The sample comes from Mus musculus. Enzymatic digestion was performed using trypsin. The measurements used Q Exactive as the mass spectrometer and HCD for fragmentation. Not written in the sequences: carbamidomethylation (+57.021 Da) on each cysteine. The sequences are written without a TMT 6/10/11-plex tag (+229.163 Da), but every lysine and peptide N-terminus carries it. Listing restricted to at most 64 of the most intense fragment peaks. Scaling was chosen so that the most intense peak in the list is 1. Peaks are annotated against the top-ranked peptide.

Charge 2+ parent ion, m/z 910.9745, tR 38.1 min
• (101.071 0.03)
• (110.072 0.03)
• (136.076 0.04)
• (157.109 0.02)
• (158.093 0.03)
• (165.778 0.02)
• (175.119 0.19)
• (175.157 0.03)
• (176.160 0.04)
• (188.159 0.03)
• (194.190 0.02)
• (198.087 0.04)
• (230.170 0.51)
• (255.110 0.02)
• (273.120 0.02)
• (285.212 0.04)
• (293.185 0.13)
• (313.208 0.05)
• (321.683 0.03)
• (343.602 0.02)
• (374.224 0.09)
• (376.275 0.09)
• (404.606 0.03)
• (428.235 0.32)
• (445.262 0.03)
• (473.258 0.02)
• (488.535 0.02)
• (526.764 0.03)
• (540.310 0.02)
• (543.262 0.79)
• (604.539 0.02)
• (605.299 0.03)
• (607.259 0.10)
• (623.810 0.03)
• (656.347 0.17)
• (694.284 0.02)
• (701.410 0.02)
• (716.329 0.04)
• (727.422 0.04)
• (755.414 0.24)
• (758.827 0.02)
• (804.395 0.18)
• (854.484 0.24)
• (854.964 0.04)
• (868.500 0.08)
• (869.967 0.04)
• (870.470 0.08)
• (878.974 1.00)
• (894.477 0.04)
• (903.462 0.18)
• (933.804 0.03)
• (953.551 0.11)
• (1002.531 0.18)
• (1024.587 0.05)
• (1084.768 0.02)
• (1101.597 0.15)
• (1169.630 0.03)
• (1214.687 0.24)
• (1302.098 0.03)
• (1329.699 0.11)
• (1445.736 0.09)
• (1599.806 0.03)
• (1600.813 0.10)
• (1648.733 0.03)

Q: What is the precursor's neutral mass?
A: By the relation M = (m/z − 1.00728) × 2, M is 1819.934 Da.

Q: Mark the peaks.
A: 101.07 (Q immonium) | 157.11 (y1-18) | 158.09 (y1-17) | 175.12 (y1) | 230.17 (whole tag) | 255.11 (int QGS-18) | 273.12 (int QGS) | 428.24 (b2-64) | 543.26 (b3-64) | 605.30 (y6) | 607.26 (b3) | 656.35 (y13-18^2+) | 716.33 (y7-17) | 755.41 (b5-64) | 804.40 (y8) | 854.48 (b6-64) | 878.97 (prec-64^2+) | 903.46 (y9) | 953.55 (b7-64) | 1002.53 (y10) | 1024.59 (b8-64) | 1101.60 (y11) | 1214.69 (y12) | 1329.70 (y13)

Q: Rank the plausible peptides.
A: M(ox)DDIVVVAQGSQASR
Probability correct: 99%
Close rivals: none close